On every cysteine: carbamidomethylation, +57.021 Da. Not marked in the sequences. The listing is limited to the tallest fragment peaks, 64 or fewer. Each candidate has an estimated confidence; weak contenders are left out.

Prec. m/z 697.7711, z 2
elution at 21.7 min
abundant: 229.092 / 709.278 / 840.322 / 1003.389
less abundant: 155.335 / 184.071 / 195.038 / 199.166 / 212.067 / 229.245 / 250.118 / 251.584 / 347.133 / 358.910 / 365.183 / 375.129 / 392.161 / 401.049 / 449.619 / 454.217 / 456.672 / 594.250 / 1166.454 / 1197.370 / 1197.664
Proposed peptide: NNYYMDDNMSK, near certain, 99%
Modifications: none
Molecular formula: C57H83N15O22S2
Calculated mass: 1393.5279 Da
Bonds covered: 6 of 10
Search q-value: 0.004
Observed mass: 1393.528 Da
Cleavage: one end was not made by the enzyme
Order not fixed by the main ion series: D7-N8, M9-K11
Peak identities: 365.183 (y3) | 594.250 (y5) | 709.278 (y6) | 840.322 (y7) | 1003.389 (y8) | 1166.454 (y9) | 229.092 (b2) | 392.161 (b3) | 212.067 (b2-NH3) | 375.129 (b3-NH3)

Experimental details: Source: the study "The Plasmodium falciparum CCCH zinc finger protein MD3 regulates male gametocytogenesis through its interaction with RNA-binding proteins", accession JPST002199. Sample details: organism: Plasmodium falciparum. Proteins were cut into peptides with trypsin. Fragment ions were generated by HCD.